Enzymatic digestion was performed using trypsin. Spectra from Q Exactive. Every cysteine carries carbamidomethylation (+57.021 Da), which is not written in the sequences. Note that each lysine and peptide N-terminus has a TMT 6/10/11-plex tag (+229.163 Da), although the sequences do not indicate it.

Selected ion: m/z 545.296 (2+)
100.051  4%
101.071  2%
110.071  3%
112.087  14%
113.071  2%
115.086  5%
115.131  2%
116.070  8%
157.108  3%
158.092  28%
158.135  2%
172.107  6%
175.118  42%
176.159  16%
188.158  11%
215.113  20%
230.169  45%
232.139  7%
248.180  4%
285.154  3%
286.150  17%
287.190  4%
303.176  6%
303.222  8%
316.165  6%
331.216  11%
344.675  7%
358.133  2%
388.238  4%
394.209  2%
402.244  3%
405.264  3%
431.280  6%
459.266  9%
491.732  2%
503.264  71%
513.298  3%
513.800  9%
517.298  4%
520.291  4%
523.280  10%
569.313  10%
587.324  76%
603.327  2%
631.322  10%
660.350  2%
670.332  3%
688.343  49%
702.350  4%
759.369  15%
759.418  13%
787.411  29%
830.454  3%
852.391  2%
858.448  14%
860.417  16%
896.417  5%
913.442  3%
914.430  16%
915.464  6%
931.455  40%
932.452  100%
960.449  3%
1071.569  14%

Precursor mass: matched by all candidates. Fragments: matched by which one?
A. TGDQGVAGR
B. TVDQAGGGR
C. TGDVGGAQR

A (TGDQGVAGR).

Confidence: 99%
Marked peaks: {"175.118": "y1", "232.139": "y2", "303.176": "y3", "402.244": "y4", "459.266": "y5", "587.324": "y6", "702.350": "y7", "759.369": "y8", "331.216": "b1", "388.238": "b2", "503.264": "b3", "631.322": "b4", "688.343": "b5", "787.411": "b6", "858.448": "b7", "915.464": "b8", "157.108": "y1-H2O", "158.092": "y1-NH3", "215.113": "y2-NH3", "286.150": "y3-NH3", "670.332": "b5-H2O", "303.222": "a1", "603.327": "a4", "660.350": "a5", "759.418": "a6", "830.454": "a7", "285.154": "int QGV", "358.133": "int GDQG", "101.071": "imm Q", "112.087": "imm R-NH3", "230.169": "whole tag"}